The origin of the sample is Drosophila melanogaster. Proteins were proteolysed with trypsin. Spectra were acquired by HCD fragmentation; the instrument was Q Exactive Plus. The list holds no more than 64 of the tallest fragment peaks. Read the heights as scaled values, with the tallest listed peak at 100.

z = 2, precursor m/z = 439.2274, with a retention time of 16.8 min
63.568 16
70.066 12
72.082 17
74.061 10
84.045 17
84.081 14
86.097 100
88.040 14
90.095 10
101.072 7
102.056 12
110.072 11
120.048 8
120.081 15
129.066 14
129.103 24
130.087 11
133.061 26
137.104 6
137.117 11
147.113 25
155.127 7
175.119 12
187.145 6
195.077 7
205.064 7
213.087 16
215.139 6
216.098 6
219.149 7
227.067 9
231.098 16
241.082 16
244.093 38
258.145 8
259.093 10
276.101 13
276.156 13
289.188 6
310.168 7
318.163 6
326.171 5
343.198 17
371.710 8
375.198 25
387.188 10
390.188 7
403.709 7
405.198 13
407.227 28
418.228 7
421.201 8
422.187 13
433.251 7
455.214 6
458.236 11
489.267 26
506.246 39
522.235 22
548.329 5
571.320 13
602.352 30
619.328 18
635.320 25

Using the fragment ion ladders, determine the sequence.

With m/z 439.2274 and charge 2+, the precursor has a neutral mass of 876.440 Da.

Start at 19.018 (water plus a proton) and follow the y series from the C-terminus:
y1 147.113: +128.095 = K
y3 289.188: +142.075 = a mass that would fit A + A
y4 418.228: +129.040 = E
y5 489.267: +71.039 = A
y6 602.352: +113.085 = L/I
Between the last y ion and the whole peptide (MH+): 275.10 = possibly M(+15.99) + Q (order not shown)

b series (read from the N-terminus; start 1.007, a proton):
b? 129.066: +128.059 = possibly Q, or A + G (order not shown)
b? 276.101: +147.035 = M(+15.99)

Together the steps give {128.059}M[Oxidation]LAE{142.075}K, with each open stretch written as its mass. Mass does not tell L from I, so L stands for either.

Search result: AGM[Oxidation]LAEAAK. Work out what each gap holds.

AG weighs 128.059, for the gap of 128.059.
AA weighs 142.074, for the gap of 142.075.
Total: 876.438 Da calculated, 876.440 Da from the precursor.

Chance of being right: 99%
Peak assignments:
| m/z | ion |
|---|---|
| 147.113 | y1 |
| 289.188 | y3 |
| 418.228 | y4 |
| 489.267 | y5 |
| 602.352 | y6 |
| 375.198 | y7++ |
| 403.709 | y8++ |
| 129.066 | b2 |
| 276.101 | b3 |
| 129.103 | y1-H2O |
| 130.087 | y1-NH3 |
| 343.198 | y7-CH4SO++ |
| 371.710 | y8-CH4SO++ |
| 101.072 | a2 |
| 407.227 | p-CH4SO++ |
| 84.045 | immonium E-H2O |
| 84.081 | immonium K-NH3 |
| 86.097 | immonium L/I |
| 102.056 | immonium E |